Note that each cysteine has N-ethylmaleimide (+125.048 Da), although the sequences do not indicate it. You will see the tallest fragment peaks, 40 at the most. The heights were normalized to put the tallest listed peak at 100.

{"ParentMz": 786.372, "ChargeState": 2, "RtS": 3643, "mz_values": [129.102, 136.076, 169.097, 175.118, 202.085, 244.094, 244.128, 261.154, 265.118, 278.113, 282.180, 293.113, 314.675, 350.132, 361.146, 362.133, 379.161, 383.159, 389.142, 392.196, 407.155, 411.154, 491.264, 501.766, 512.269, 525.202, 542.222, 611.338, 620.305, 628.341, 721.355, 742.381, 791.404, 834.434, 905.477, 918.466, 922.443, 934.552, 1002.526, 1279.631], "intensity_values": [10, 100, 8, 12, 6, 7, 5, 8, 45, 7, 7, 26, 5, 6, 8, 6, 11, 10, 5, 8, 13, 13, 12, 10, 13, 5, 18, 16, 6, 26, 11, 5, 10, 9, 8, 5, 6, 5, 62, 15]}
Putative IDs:
#1 YEGGYPALTEVMNK	99%
Mods: none; Monoisotopic mass: 1570.7337 Da; Intensity explained: 76%; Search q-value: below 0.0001; Organism: Rattus norvegicus; Observed mass: 1570.729 Da; Order not shown by the fragments: Y1-E2, N13-K14
Fragment ions: y2 = 261.154; y3 = 392.196; y4 = 491.264; y5 = 620.305; y6 = 721.355; y7 = 834.434; y8 = 905.477; y9 = 1002.526; y9(2+) = 501.766; y12 = 1279.631; b2 = 293.113; b3 = 350.132; b4 = 407.155; y1-H2O = 129.102; y2-NH3 = 244.128; b4-H2O = 389.142; a2 = 265.118; a4 = 379.161; internal PA = 169.097; internal EGG = 244.094; internal GGY = 278.113; internal PAL = 282.180; internal PALTE = 512.269; internal PALTEV = 611.338; imm. Y = 136.076
Likely co-fragmented peptide: KDLYANNVLSGGTTMYPGIADR (3+, m/z 786.06): y1 = 175.118; y6 = 628.341; y7 = 791.404; b8 = 918.466; y8 = 922.443

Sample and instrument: The sample comes from Rattus norvegicus. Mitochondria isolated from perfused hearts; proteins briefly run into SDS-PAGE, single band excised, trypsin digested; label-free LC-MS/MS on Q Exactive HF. Sample details: material: cardiac mitochondria; treatment: ex vivo ischemia-reperfusion; medium: hyperglycemic Krebs-Henseleit buffer. The sample was digested using trypsin. MS used: Q Exactive HF.